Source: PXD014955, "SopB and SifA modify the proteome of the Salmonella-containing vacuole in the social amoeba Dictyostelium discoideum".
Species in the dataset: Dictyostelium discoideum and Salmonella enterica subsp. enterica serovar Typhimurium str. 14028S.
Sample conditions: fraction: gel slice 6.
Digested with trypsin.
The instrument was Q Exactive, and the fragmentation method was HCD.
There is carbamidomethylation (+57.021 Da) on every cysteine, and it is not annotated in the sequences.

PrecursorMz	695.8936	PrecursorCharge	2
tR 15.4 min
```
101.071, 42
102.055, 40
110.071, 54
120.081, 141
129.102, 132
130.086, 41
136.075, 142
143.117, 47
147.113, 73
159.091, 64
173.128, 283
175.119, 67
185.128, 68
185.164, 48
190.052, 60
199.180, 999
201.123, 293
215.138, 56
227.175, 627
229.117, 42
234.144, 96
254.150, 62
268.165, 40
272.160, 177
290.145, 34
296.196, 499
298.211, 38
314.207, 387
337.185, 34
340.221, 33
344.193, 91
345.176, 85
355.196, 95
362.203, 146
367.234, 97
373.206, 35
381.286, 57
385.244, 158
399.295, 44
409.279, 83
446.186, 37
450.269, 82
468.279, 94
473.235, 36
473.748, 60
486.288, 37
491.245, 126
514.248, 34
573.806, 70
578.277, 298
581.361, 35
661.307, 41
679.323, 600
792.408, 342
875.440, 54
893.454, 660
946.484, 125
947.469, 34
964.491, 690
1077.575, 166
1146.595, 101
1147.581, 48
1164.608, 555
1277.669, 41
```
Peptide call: LLSLATLTSEQSK
Posterior probability: 99%
Molecular formula: C60H107N15O22
Monoisotopic mass: 1389.7715 Da
Precursor error: +0.8 ppm
Share of listed intensity explained: 86%
From protein: Eukaryotic translation initiation factor 3 subunit M (eif3m, Q54KZ8)
Order not shown by the fragments: none
Labelled peaks: 147.113 [y1], 234.144 [y2], 362.203 [y3], 491.245 [y4], 578.277 [y5], 679.323 [y6], 792.408 [y7], 893.454 [y8], 964.491 [y9], 1077.575 [y10], 1164.608 [y11], 227.175 [b2], 314.207 [b3], 129.102 [y1-H2O], 130.086 [y1-NH3], 344.193 [y3-H2O], 345.176 [y3-NH3], 473.235 [y4-H2O], 661.307 [y6-H2O], 875.440 [y8-H2O], 946.484 [y9-H2O], 947.469 [y9-NH3], 473.748 [y9-H2O++], 1146.595 [y11-H2O], 1147.581 [y11-NH3], 573.806 [y11-H2O++], 296.196 [b3-H2O], 409.279 [b4-H2O], 581.361 [b6-H2O], 199.180 [a2], 173.128 [internal LS-CO], 185.128 [internal LA], 201.123 [internal LS], 215.138 [internal TL], 254.150 [internal SLA-H2O], 272.160 [internal SLA], 373.206 [internal SLAT], 385.244 [internal LSLA], 446.186 [internal TSEQ], 101.071 [imm. Q], 102.055 [imm. E]